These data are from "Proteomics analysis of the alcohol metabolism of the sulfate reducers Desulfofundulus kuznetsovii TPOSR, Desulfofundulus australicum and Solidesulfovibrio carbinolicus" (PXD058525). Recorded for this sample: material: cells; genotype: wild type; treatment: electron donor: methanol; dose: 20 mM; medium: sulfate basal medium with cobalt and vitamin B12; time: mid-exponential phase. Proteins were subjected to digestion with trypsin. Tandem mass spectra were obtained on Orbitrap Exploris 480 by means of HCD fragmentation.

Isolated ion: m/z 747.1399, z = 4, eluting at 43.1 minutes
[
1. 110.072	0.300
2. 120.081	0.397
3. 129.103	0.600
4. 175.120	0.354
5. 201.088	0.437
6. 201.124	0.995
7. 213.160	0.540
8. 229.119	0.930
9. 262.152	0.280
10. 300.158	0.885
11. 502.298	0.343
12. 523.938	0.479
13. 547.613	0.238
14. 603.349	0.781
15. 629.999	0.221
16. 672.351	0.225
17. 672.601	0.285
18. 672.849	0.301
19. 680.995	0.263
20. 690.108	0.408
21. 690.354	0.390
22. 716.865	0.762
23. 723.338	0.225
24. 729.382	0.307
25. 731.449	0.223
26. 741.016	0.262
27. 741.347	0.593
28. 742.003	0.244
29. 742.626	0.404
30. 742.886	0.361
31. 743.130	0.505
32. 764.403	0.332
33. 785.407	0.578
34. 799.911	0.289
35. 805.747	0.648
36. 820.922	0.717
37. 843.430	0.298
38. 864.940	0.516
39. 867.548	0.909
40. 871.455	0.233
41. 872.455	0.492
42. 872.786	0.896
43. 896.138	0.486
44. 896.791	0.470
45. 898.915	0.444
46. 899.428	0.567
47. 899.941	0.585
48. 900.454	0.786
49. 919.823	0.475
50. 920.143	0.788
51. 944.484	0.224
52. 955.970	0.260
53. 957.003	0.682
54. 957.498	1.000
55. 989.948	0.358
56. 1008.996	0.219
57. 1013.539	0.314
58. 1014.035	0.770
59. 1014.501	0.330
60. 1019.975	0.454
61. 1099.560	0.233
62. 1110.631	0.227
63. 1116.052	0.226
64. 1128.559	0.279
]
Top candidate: DLAASLGKDVEFVAHGGETELDKTVIDR (high)
Modified residues: none | Elemental formula: C129H209N35O46 | Monoisotopic mass: 2984.5091 Da | Mass error: +7.2 ppm | Share of listed intensity explained: 53% | Backbone bonds with an ion: 15 of 27 | Protein: Chemotaxis protein CheA (C3Y92_08815, A0A4P6HMV1) | Position in protein: 401-428 | Neutral mass: 2984.530 Da
Identified fragments: 110.07 [Imm-H] | 120.08 [Imm-F] | 175.12 [y(1)] | 201.12 [a(2)] | 213.16 [int. VI] | 229.12 [b(2)] | 300.16 [b(3)] | 502.30 [y(4)] | 523.94 [y(14)+++] | 547.61 [y(15)+++] | 603.35 [y(5)] | 672.35 [y(25)++++] | 672.60 [y(25)++++ 13C] | 672.85 [y(25)++++ 13C2] | 690.11 [y(26)++++] | 690.35 [y(26)++++ 13C] | 716.87 [y(13)++] | 731.45 [y(6)] | 742.63 [p-H2O++++] | 742.89 [p-NH3++++] | 785.41 [y(14)++] | 805.75 [y(22)+++] | 820.92 [y(15)++] | 843.43 [y(23)+++] | 871.46 [b(9)] | 872.46 [y(24)+++] | 872.79 [y(24)+++ 13C] | 896.14 [y(25)+++] | 919.82 [y(26)+++] | 957.50 [y(27)+++] | 1099.56 [b(11)]